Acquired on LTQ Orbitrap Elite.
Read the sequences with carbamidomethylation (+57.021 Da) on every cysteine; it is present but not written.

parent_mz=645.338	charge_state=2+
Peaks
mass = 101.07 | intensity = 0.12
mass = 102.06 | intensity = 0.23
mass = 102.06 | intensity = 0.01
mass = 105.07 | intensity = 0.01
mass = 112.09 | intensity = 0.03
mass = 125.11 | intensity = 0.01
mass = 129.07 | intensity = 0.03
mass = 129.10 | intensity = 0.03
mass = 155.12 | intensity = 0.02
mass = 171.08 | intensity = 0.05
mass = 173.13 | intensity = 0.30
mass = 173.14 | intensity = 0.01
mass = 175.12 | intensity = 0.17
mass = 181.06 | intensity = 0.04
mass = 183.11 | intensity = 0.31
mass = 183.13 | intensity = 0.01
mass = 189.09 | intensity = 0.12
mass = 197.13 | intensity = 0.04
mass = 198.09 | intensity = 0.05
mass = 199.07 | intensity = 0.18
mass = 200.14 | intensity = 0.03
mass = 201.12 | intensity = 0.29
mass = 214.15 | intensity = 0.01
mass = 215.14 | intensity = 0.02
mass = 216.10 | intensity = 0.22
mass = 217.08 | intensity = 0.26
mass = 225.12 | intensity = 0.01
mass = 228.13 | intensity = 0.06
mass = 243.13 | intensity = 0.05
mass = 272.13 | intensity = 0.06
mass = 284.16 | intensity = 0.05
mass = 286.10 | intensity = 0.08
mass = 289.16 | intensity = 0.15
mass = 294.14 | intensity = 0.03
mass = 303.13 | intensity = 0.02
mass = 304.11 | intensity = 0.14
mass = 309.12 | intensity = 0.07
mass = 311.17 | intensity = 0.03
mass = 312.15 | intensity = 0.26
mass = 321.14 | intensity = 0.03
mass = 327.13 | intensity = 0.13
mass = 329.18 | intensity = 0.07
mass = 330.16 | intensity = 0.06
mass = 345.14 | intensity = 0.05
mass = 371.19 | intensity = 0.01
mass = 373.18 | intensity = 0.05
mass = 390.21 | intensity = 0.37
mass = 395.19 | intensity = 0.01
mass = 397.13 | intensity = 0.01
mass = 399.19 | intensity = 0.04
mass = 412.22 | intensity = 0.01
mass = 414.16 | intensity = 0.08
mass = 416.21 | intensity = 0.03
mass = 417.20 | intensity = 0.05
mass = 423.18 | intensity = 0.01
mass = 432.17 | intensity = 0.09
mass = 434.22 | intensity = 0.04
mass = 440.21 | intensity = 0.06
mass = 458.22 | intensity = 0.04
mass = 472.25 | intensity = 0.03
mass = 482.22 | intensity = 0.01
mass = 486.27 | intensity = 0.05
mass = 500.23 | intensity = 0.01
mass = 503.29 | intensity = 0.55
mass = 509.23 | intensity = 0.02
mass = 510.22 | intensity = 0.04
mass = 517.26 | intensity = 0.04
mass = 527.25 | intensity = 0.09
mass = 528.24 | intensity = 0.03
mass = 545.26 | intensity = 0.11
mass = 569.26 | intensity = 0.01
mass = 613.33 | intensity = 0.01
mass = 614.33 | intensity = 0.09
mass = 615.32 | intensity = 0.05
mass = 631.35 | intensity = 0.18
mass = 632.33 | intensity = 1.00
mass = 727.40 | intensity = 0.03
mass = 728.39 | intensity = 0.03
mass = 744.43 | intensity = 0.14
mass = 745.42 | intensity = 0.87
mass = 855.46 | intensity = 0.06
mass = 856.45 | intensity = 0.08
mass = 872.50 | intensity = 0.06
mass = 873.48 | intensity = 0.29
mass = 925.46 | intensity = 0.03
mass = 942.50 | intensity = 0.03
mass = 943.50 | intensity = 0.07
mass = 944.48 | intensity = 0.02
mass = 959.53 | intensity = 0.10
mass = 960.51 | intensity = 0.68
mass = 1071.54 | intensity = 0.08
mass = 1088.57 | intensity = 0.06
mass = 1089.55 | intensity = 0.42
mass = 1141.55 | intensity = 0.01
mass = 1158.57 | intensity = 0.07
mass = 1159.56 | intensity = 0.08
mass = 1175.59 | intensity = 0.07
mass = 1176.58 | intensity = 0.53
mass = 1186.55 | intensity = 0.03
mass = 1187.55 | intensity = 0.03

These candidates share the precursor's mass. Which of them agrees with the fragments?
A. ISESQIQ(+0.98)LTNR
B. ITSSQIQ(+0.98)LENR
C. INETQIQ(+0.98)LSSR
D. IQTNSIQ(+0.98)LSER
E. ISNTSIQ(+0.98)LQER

(A)
Counting the matched b and y ions gives 14 for A, 6 for B, 4 for C, 2 for D and 5 for E.

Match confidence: confident
Marked peaks: 101.07 = immonium Q, 102.06 = immonium E, 112.09 = immonium R-NH3, 173.13 = a2, 175.12 = y1, 183.11 = b2-H2O, 189.09 = internal-SE-CO, 197.13 = internal-LT-H2O, 198.09 = internal-SQ-H2O, 199.07 = internal-SE-H2O, 201.12 = b2, 215.14 = internal-LT, 216.10 = internal-SQ, 217.08 = internal-SE, 243.13 = internal-IQ(+0.98), 272.13 = y2-NH3, 286.10 = internal-SES-H2O, 289.16 = y2, 304.11 = internal-SES, 311.17 = internal-SQI-H2O, 312.15 = b3-H2O, 327.13 = internal-ESQ-H2O, 329.18 = internal-SQI, 330.16 = b3, 345.14 = internal-ESQ, 371.19 = internal-QIQ(+0.98), 373.18 = y3-NH3, 390.21 = y3, 399.19 = b4-H2O, 417.20 = b4, 432.17 = internal-SESQ, 458.22 = internal-ESQI, 472.25 = y8-NH3++, 486.27 = y4-NH3, 503.29 = y4, 517.26 = a5, 527.25 = b5-H2O, 545.26 = b5, 614.33 = y5-H2O, 632.33 = y5, 727.40 = y6-H2O, 728.39 = y6-NH3, 745.42 = y6, 855.46 = y7-H2O, 856.45 = y7-NH3, 873.48 = y7, 942.50 = y8-H2O, 960.51 = y8, 1071.54 = y9-H2O, 1089.55 = y9, 1158.57 = y10-H2O, 1159.56 = y10-NH3, 1176.58 = y10